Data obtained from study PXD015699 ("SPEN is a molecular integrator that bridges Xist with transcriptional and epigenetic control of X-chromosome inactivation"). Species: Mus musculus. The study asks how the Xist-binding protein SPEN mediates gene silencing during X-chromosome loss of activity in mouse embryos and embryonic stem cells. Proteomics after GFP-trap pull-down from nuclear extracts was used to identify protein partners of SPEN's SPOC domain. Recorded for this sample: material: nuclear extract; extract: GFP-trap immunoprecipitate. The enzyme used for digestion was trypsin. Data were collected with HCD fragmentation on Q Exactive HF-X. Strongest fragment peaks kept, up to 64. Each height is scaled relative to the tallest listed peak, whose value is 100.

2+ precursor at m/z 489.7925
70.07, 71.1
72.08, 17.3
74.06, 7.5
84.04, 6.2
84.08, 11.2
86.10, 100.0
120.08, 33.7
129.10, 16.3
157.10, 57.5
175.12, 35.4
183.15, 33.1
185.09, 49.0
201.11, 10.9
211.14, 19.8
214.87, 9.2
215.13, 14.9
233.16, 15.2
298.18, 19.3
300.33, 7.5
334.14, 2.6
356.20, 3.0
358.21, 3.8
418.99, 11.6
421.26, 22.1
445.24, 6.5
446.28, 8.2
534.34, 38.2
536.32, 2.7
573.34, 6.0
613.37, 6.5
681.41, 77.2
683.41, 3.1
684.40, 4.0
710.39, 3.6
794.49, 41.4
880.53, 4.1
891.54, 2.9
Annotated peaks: y1 +R 175.12; y3 +FV 421.26; y4 +I 534.34; y5 +F 681.41; y6 +L 794.49; y7 +P 891.54; y7²⁺ 446.28; b2 +SP 185.09; b3 +L 298.18; b4 +F 445.24; a2 157.10; int(PL-CO) 183.15; int(PL) 211.14; int(PLF) 358.21; imm P 70.07; imm V 72.08; imm L/I 86.10; imm F 120.08
Proposed peptide: SPLFIFVR
Conf.: very high
Other candidates: -
Precursor error: +0.6 ppm; Cleavages seen: 6 of 7; Taxon: Mus musculus; Order taken from the database: F6-V7